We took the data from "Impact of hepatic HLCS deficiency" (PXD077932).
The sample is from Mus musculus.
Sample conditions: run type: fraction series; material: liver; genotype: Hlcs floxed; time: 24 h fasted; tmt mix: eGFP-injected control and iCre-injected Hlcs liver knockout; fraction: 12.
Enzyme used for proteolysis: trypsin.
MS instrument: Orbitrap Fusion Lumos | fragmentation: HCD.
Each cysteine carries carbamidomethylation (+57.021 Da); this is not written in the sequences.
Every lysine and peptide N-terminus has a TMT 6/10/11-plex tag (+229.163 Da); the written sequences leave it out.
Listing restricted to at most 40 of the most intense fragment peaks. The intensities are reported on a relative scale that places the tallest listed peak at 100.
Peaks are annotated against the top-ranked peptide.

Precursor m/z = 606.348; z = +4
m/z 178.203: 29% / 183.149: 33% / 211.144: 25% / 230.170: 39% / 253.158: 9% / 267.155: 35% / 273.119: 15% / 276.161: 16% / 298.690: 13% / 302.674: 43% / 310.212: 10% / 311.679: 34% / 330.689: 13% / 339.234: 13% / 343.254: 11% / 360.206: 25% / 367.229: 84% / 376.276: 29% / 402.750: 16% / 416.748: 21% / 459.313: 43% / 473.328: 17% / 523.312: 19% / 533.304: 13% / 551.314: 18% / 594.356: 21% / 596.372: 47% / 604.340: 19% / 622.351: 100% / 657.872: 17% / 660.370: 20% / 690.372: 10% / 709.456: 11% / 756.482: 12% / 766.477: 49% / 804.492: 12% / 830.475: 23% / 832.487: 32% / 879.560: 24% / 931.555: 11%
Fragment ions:
m/z 376.28: y1 +K
m/z 523.31: y2 +M(ox)
m/z 660.37: y3 +H
m/z 330.69: y3(2+)
m/z 830.48: y5 +GL
m/z 604.34: y8(2+) +TYL
m/z 367.23: b1 +H
m/z 551.31: b3 +PS
m/z 276.16: b3(2+)
m/z 622.35: b4 +A
m/z 311.68: b4(2+)
m/z 360.21: b5(2+) +P
m/z 832.49: b6 +L
m/z 416.75: b6(2+)
m/z 931.56: b7 +V
m/z 459.31: y2-CH4SO
m/z 596.37: y3-CH4SO
m/z 298.69: y3-CH4SO(2+)
m/z 709.46: y4-CH4SO
m/z 766.48: y5-CH4SO
m/z 879.56: y6-CH4SO
m/z 533.30: b3-H2O
m/z 267.16: b3-H2O(2+)
m/z 302.67: b4-H2O(2+)
m/z 339.23: a1
m/z 594.36: a4
m/z 804.49: a6
m/z 183.15: PL-CO internal
m/z 211.14: PL internal
m/z 273.12: GNT internal
m/z 310.21: PLV internal
m/z 230.17: tag ion
Rank 1: HPSAPLVIGNTYLGLHM(ox)K
Chance of being right: 0.99
PTMs: oxidation on M17
Monoisotopic mass: 2421.3608 Da
Share of listed intensity explained: 88%
Bond coverage: 11 of 17
From protein: Aldehyde oxidase 3 (Aox3, G3X982)
Organism: Mus musculus
Observed mass: 2421.363 Da
Order not fixed by the main ion series: P2-S3, I8-N10, T11-L13, G14-L15